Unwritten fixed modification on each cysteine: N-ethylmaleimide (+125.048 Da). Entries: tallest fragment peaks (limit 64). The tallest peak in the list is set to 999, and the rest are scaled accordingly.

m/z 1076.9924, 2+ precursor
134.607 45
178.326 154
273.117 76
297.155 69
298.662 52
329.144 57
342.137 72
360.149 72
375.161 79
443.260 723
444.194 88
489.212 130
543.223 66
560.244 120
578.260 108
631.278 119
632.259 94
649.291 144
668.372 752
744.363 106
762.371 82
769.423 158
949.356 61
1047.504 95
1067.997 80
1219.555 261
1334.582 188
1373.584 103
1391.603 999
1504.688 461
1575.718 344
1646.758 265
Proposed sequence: SANSFAALGDGDDYTPQPAQK
Probability correct: 99%
Elemental formula: C92H137N25O35
Monoisotopic mass: 2151.9709 Da
Backbone bonds with an ion: 12 of 20
Observed mass: 2151.970 Da
Peptide ends: one end was not made by the enzyme
Residues whose order the peaks leave open: S1-N3, G11-D12, D13-Y14, P16-Q17, P18-K21
Annotated peaks:
- y4, 443.260
- y6, 668.372
- y7, 769.423
- y9, 1047.504
- y11, 1219.555
- y12, 1334.582
- y13, 1391.603
- y14, 1504.688
- y15, 1575.718
- y16, 1646.758
- b3, 273.117
- b4, 360.149
- b6, 578.260
- b7, 649.291
- b8, 762.371
- y13-H2O, 1373.584
- b4-H2O, 342.137
- b5-H2O, 489.212
- b6-H2O, 560.244
- b7-H2O, 631.278
- b7-NH3, 632.259
- b8-H2O, 744.363
- p-H2O^2, 1067.997
- internal QPA, 297.155

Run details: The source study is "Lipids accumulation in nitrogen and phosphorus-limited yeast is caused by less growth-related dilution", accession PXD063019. Species listed for the study: Yarrowia lipolytica and Rhodotorula toruloides. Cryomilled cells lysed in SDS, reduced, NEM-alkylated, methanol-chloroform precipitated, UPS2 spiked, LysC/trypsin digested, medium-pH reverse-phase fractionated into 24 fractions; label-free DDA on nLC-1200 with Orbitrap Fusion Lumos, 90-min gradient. Sample conditions: strain: IFO0880; material: cells; method: label-free data-dependent acquisition, Orbitrap Fusion Lumos. The proteins had been digested by trypsin. Ion dissociation was performed by HCD.